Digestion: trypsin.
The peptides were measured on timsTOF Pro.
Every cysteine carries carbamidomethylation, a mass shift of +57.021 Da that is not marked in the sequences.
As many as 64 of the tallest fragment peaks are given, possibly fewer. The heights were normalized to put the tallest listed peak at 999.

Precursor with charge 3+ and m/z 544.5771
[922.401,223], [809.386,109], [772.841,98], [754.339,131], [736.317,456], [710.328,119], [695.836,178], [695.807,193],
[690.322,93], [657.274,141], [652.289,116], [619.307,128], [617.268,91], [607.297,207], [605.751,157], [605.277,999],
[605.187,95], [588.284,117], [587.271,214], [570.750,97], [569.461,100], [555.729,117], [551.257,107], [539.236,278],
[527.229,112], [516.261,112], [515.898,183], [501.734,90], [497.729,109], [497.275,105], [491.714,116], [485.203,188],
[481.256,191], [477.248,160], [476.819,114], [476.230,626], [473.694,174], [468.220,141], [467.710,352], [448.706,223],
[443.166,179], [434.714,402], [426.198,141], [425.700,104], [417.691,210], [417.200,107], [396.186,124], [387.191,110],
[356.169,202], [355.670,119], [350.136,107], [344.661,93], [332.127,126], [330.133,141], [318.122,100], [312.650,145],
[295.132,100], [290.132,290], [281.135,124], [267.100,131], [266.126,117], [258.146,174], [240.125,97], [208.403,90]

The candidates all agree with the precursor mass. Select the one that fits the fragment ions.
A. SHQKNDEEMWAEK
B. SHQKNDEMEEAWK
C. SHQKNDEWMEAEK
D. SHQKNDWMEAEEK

D - SHQKNDWMEAEEK.

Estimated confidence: 0.99
Explained peaks: y4 (476.230), y5 (605.277), y6 (736.317), y7 (922.401), y12^2 (772.841), b4 (481.256), b6 (710.328), b6^2 (355.670), b7^2 (448.706), y2-H2O (258.146), y3-H2O (387.191), y5-H2O (587.271), y11-NH3^2 (695.807), b10-NH3^2 (605.751), int EAE (330.133), int MEA (332.127)